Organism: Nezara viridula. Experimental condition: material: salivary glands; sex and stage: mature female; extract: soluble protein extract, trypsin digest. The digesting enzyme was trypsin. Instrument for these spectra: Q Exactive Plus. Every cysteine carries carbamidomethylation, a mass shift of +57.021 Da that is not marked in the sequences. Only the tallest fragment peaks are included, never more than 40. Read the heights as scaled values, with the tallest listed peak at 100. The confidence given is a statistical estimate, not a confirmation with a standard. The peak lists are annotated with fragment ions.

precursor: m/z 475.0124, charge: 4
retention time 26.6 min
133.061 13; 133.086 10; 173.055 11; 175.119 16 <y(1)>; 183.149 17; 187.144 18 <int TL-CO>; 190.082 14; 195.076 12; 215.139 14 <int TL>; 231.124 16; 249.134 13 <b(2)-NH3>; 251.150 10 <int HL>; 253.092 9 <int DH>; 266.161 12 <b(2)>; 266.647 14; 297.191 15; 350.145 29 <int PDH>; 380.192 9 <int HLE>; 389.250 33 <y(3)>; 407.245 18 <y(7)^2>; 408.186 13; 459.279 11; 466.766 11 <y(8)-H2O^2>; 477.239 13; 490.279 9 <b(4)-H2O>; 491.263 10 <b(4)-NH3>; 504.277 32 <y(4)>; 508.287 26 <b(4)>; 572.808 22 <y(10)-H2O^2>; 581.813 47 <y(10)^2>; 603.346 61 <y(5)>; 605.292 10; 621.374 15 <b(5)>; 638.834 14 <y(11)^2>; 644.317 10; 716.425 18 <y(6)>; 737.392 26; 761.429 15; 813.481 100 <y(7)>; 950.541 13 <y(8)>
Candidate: KHLEINPDHPIVDTLR (prob. 99%)
PTMs: none
Molecular formula: C84H137N25O25
Calculated monoisotopic mass: 1896.0217 Da
Intensity explained: 72%
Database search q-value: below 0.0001
Protein's organism: Nezara viridula
Neutral mass: 1896.020 Da
Order taken from the database: K1-H2, L3-E4, P7-D8, T14-L15